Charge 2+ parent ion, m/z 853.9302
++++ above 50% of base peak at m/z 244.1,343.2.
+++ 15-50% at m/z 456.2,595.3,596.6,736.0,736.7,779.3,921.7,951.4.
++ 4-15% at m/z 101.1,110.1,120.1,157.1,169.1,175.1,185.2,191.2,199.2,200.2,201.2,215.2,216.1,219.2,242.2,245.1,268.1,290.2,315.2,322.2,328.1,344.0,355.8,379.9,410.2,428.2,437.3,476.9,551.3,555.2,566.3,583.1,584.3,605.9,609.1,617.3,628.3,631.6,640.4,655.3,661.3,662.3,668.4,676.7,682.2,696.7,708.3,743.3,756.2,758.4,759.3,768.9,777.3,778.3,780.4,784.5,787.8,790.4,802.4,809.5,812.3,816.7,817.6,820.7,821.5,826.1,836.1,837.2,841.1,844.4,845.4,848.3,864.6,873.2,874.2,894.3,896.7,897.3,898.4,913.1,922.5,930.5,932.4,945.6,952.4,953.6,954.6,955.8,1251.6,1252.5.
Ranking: {"[Carbamidomethyl]-ADVIQATGDAIC[Carbamidomethyl]IFR": 0.70, "something else": 0.30}
Measured neutral mass: 1705.846 Da
Ions assigned: y1 175.1, y2 322.2, y4 595.3, y5 708.3, y6 779.3, y7 894.3, y8 951.4, y11 1251.6, b2 244.1, b3 343.2, b4 456.2, b5 584.3, b6 655.3, y1-H2O 157.1, b5-H2O 566.3, a1 101.1, a2 216.1, a3 315.2, a4 428.2, Imm-F 120.1, y6 isotope 780.4, y8 isotope 952.4, y11 isotope 1252.5

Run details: The sample was taken from Mus musculus. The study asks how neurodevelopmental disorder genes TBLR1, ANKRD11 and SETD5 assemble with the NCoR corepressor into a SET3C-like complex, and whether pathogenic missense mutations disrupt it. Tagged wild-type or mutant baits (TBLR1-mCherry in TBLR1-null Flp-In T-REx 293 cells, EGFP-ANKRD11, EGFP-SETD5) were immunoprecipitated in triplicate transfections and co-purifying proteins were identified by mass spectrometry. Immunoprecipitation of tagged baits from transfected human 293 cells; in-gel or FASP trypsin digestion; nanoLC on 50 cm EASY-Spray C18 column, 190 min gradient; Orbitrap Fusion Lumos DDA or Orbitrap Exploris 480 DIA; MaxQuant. Sample conditions: material: cells; treatment: bait: wild-type EGFP-ANKRD11. Protease for the digest: trypsin. Peptide fragmentation: HCD. Expect fragment mass errors of up to 0.5 m/z.